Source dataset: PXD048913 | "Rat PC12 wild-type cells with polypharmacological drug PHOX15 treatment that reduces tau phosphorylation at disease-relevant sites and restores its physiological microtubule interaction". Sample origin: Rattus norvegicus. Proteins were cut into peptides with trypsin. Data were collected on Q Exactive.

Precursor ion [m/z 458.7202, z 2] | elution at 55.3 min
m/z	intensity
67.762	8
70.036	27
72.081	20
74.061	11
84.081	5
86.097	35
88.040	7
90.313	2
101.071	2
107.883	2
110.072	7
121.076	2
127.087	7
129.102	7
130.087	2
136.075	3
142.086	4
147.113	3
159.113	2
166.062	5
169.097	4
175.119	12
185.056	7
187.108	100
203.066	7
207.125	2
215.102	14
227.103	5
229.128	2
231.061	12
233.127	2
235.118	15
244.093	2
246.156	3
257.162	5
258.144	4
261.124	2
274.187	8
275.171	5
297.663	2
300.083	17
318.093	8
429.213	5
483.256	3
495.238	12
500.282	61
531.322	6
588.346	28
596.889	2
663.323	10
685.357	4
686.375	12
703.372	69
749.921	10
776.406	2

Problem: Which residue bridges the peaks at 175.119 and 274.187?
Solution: The two peaks differ by 99.068; this matches valine (V), residue mass 99.068.

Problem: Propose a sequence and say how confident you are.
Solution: DDSVPEVR (prob. 99%)

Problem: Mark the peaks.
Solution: 72.081 V immonium, 88.040 a1, 175.119 y1, 203.066 a2, 231.061 b2, 257.162 y2-NH3, 274.187 y2, 300.083 b3-H2O, 318.093 b3, 483.256 y4-NH3, 500.282 y4

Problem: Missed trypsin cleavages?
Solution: Missed sites: 0.